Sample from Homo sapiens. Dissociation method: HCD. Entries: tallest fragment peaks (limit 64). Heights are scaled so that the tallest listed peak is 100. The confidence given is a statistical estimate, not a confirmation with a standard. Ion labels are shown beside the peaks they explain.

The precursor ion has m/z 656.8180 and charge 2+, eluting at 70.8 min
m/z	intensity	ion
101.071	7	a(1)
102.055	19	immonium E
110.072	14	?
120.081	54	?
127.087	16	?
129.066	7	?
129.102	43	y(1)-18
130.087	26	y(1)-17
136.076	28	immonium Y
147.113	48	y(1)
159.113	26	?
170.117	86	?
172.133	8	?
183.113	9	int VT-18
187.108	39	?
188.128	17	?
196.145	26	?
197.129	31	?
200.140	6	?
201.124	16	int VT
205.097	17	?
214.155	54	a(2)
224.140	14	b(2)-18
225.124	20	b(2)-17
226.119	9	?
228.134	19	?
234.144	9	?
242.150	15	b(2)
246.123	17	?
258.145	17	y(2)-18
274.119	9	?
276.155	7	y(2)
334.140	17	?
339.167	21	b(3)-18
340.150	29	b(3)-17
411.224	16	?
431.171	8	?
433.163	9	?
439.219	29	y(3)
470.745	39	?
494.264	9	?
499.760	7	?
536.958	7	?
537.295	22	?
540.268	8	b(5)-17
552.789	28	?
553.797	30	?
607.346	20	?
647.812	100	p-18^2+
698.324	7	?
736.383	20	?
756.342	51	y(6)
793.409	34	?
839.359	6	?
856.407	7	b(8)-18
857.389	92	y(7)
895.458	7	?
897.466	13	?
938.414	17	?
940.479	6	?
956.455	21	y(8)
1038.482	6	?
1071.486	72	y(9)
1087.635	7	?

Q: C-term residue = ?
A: Lysine (K)

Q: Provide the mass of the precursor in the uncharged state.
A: Multiplying (m/z − 1.00728) by 2 gives a neutral mass of 1311.621 Da.

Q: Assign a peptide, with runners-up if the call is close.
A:
#1 QLDVTTSEYEK - 99%

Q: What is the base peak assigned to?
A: The peak at m/z 647.812 comes from p-18^2+, that is, the whole peptide after loss of water.